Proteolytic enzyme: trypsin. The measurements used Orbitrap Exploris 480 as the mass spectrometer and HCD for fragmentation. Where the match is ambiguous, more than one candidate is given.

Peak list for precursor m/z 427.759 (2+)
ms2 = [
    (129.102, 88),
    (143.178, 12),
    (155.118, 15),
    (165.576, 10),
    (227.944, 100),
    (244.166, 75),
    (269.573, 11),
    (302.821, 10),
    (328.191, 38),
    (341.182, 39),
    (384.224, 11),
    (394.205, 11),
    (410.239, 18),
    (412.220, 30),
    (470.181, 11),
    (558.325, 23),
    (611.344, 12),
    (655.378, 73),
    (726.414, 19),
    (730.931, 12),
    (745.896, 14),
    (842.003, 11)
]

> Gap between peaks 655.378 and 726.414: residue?
Peak-to-peak difference 71.036; matches alanine (A), residue mass 71.037.

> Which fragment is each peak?
y2 +PK = 244.166 | y6 = 558.325 | y7 +P = 655.378 | y7^2 = 328.191 | y8 +A = 726.414 | b7 = 611.344 | y1-18 = 129.102 | int APAT = 341.182 | int PATAA = 412.220

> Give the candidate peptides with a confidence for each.
1. KAPATAAPK - 0.99

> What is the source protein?
Nascent polypeptide-associated complex subunit alpha, muscle-specific form (GW7_15744, G5BB65, Heterocephalus glaber), residues 1049 to 1057; the same sequence is also encoded elsewhere (other genes: 1).